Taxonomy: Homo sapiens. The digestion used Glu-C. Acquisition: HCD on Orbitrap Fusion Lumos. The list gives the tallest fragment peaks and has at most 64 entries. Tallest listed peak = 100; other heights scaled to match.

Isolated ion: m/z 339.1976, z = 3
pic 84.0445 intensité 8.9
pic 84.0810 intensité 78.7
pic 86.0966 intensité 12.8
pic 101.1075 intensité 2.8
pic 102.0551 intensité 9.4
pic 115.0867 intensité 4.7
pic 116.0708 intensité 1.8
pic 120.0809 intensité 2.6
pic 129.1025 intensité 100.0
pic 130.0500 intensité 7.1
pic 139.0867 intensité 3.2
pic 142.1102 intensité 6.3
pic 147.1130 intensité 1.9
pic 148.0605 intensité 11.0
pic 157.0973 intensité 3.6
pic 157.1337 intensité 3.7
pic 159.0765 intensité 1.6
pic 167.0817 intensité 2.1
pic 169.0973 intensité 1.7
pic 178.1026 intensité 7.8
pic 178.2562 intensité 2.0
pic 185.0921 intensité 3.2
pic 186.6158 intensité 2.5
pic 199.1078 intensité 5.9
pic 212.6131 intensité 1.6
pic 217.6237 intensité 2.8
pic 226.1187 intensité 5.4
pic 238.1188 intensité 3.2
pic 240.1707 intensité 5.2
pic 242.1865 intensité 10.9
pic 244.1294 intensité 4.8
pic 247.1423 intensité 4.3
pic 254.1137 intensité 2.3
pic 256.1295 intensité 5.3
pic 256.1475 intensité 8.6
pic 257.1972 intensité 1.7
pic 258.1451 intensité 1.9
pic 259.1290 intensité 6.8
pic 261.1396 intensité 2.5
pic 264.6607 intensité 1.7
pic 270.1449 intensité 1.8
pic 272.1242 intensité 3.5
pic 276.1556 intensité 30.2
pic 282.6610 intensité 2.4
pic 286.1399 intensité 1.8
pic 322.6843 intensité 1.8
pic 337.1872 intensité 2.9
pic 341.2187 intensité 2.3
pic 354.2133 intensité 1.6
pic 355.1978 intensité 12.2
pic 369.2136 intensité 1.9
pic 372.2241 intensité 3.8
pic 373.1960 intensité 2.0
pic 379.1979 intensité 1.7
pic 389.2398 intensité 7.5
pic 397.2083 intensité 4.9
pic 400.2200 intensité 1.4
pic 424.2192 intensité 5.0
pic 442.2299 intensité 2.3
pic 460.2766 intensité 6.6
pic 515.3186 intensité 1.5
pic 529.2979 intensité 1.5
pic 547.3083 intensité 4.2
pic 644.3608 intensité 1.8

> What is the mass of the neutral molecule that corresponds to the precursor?
Subtract 1.00728 from the m/z and multiply the result by 3: 1014.571 Da.

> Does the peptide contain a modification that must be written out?
No, there is none to report.

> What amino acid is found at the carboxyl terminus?
It is glutamate (E).

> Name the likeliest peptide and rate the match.
KKDPSALKE
Conf.: very high

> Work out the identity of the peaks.
148.0605	y1
276.1556	y2
389.2398	y3
460.2766	y4
547.3083	y5
644.3608	y6
322.6843	y6(2+)
257.1972	b2
129.1025	b2(2+)
372.2241	b3
186.6158	b3(2+)
130.0500	y1-H2O
258.1451	y2-H2O
259.1290	y2-NH3
529.2979	y5-H2O
240.1707	b2-NH3
354.2133	b3-H2O
355.1978	b3-NH3
178.1026	b3-NH3(2+)
270.1449	b5-NH3(2+)
101.1075	a1
157.0973	internal PS-CO
159.0765	internal SA
167.0817	internal PS-H2O
185.0921	internal PS
238.1188	internal PSA-H2O
242.1865	internal LK
244.1294	internal KD
256.1295	internal PSA
369.2136	internal PSAL
84.0445	imm E-H2O
84.0810	imm K-NH3
86.0966	imm L/I
102.0551	imm E